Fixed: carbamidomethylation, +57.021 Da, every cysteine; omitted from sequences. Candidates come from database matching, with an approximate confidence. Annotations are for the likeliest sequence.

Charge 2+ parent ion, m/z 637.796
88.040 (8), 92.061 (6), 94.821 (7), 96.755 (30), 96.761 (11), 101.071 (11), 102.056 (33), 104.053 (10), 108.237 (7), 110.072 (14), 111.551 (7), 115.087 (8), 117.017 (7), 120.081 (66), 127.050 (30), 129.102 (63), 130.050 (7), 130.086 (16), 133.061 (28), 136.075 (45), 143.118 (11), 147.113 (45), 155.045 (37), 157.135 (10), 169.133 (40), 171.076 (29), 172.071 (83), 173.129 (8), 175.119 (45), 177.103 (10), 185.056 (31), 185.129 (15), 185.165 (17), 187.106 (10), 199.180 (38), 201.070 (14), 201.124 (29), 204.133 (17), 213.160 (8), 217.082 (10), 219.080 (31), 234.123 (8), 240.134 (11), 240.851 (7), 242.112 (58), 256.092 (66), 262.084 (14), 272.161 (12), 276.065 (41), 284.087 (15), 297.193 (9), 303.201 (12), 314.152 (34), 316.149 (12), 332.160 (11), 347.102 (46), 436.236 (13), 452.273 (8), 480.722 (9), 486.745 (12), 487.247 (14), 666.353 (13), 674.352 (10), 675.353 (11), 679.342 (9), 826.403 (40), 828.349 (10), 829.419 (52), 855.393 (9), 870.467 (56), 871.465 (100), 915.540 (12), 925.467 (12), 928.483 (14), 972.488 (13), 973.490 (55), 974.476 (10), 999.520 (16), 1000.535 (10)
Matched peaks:
  88.040 a1
  120.081 immonium F
  136.075 immonium Y
  175.119 y1
  276.065 b2
  347.102 b3
  666.353 y6
  829.419 y7
  928.483 y8
  999.520 y9
Top candidate: DCAVYSISGFR (99%)
Mods: only the fixed ones; Bond coverage: 5 of 10; Source protein: Mitochondrial-processing peptidase subunit alpha (TRIADDRAFT_21554, B3RNV1); Location: 138-148; Precursor neutral mass: 1273.577 Da; Order not fixed by the main ion series: D1-C2, S6-F10

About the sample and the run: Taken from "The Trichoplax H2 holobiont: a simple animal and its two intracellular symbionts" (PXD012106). Species: Trichoplax sp. H2. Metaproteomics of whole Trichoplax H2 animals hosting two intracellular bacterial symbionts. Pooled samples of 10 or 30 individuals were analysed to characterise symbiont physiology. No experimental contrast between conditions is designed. The sample: material: whole animals. The protease here was trypsin. The mass spectrometer used was Q Exactive, with HCD as the fragmentation method.